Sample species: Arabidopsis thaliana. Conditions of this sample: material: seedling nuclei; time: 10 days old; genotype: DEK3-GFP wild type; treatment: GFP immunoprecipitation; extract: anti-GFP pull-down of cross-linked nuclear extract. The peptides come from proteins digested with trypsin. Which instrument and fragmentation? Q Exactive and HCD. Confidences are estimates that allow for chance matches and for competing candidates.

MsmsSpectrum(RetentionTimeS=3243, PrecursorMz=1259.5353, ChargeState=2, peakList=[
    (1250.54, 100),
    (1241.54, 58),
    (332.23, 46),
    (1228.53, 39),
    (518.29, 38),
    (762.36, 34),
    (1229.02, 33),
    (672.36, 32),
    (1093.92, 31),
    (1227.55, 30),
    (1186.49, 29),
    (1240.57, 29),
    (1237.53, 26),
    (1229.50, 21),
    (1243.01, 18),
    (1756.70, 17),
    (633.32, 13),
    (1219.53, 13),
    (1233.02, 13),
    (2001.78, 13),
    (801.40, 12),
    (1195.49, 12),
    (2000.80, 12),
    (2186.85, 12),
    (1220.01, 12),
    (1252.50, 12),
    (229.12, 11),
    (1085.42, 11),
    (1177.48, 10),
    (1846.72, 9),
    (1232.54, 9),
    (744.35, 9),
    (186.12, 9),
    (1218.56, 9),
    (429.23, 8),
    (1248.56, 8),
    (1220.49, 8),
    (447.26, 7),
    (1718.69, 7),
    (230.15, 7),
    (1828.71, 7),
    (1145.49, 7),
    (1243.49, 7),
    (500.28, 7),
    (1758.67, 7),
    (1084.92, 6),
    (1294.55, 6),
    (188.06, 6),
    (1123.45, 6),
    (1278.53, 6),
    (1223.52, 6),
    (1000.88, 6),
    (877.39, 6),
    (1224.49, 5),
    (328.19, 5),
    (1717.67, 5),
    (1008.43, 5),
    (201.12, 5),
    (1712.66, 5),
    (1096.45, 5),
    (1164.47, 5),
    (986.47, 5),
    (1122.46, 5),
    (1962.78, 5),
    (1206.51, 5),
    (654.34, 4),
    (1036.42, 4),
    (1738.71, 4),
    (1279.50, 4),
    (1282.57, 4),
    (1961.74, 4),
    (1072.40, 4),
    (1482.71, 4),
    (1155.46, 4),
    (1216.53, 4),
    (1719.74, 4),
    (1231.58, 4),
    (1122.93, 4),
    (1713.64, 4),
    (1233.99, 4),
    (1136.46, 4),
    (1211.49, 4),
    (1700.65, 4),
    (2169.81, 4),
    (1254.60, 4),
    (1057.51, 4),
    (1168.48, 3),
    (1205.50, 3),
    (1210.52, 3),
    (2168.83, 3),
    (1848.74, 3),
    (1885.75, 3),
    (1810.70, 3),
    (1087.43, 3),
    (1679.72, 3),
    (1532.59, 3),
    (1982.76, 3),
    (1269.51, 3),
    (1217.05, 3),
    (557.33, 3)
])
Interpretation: VEVTKDEGQAEATNMDEDADGKK plus a potassium ion in place of a proton (+37.956 Da), site not determined
Reliability: probable, 90%
Neutral mass: 2517.056 Da
Interpreted peaks: 186.12: internal-GK; 201.12: a2; 229.12: b2; 230.15: internal-TK; 328.19: b3; 332.23: y3; 429.23: b4; 447.26: y4; 500.28: y5-H2O; 518.29: y5; 557.33: b5; 633.32: y6; 654.34: b6-H2O; 672.36: b6; 744.35: y7-H2O; 762.36: y7; 801.40: b7; 877.39: y8; 1000.88: b18 2+; 1008.43: y9; 1036.42: b19 2+; 1057.51: b10; 1084.92: b20-H2O 2+; 1085.42: b20-NH3 2+; 1087.43: y20-NH3 2+; 1093.92: b20 2+; 1122.46: y10; 1136.46: y21-H2O 2+; 1145.49: y21 2+; 1177.48: b22-H2O 2+; 1186.49: b22 2+; 1205.50: y11-H2O; 1206.51: b11-H2O; 1223.52: y11; 1250.54: precursor-H2O 2+; 1278.53: b12-NH3; 1294.55: y12; 1532.59: y14; 1700.65: y16-NH3; 1717.67: y16; 1738.71: b16-H2O; 1756.70: b16; 1828.71: y17-H2O; 1846.72: y17; 1885.75: b17; 1961.74: y18; 1982.76: b18-H2O; 2168.83: b20-H2O; 2169.81: b20-NH3; 2186.85: b20